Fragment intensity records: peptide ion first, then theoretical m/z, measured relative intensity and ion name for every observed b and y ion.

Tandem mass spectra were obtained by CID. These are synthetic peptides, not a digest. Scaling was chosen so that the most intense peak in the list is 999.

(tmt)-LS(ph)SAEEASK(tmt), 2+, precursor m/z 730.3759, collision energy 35
332.197(10) y4²⁺
343.254(230) b1
376.276(410) y1
463.308(190) y2
475.753(50) y7²⁺
510.253(160) b2
534.345(420) y3
559.252(70) y8²⁺
597.285(80) b3
663.387(689) y4
668.322(310) b4
792.430(250) y5
797.364(230) b5
863.467(310) y6
926.407(270) b6
950.499(999) y7
997.444(120) b7
1084.476(120) b8
1117.498(110) y8

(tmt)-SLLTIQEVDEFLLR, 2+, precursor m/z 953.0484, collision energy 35
317.202(140) b1
401.287(30) y3
430.286(310) b2
543.370(430) b3
548.355(250) y4
644.418(390) b4
677.398(999) y5
738.409(20) y12²⁺
757.502(330) b5
792.425(130) y6
885.561(240) b6
891.493(240) y7
1014.603(280) b7
1020.536(170) y8
1113.672(180) b8
1148.595(340) y9
1228.699(729) b9
1261.679(330) y10
1357.741(200) b10
1362.726(659) y11
1475.810(300) y12
1504.810(90) b11
1588.895(150) y13
1617.894(90) b12
1730.978(90) b13

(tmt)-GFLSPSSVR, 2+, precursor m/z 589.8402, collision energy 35
175.119(120) y1
274.187(40) y2
287.192(160) b1
361.219(30) y3
434.260(370) b2
448.251(20) y4
545.304(270) y5
547.344(460) b3
632.336(330) y6
634.376(999) b4
731.429(10) b5
745.420(340) y7
818.461(220) b6
892.489(180) y8
905.493(410) b7
1004.561(300) b8

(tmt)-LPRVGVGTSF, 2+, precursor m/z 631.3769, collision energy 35
253.118(70) y2
343.254(330) b1
354.166(20) y3
376.753(30) b5²⁺
426.287(30) b6²⁺
440.307(20) b2
454.798(50) b7²⁺
505.321(80) b8²⁺
510.256(10) y5
548.837(290) b9²⁺
567.277(10) y6
596.408(40) b3
666.346(20) y7
695.477(20) b4
752.498(10) b5
822.447(20) y8
851.566(30) b6
908.588(30) b7
919.500(999) y9
1009.636(30) b8
1096.668(20) b9

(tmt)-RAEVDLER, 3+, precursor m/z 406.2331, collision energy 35
175.119(350) y1
193.639(60) b1²⁺
209.126(20) y3²⁺
229.158(30) b2²⁺
293.679(310) b3²⁺
304.162(120) y2
316.174(20) y5²⁺
343.213(30) b4²⁺
380.695(30) y6²⁺
386.271(60) b1
416.214(10) y7²⁺
417.246(440) y3
457.308(220) b2
521.790(999) b7²⁺
532.273(270) y4
586.351(40) b3
631.341(120) y5
760.384(10) y6
800.446(10) b5
913.530(10) b6

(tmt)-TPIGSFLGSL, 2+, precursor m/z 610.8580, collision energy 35
219.134(130) y2
276.155(282) y3
331.218(456) b1
389.239(326) y4
536.308(652) y5
541.355(413) b3
598.376(65) b4
623.340(43) y6
680.361(261) y7
685.408(282) b5
832.477(804) b6
890.498(391) y9
945.561(999) b7
1002.582(348) b8
1089.614(43) b9

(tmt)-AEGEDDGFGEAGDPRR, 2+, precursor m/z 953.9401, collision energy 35
428.273(460) y3
429.215(50) y8²⁺
430.250(40) b2
616.314(40) b4
671.358(40) y6
731.341(240) b5
739.319(20) y14²⁺
846.368(430) b6
857.422(10) y8
866.884(40) b15²⁺
903.389(10) b7
1050.458(20) b8
1061.512(320) y10
1176.539(160) y11
1236.522(60) b10
1291.566(20) y12
1307.559(10) b11
1477.630(30) y14
1479.607(999) b13
1732.761(50) b15

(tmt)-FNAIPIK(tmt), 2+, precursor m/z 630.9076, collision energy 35
376.276(200) y1
377.239(100) b1
489.360(30) y2
491.282(130) b2
562.319(380) b3
586.413(999) y3
675.403(609) b4
699.497(160) y4
770.534(70) y5
772.456(20) b5
884.577(120) y6
885.540(100) b6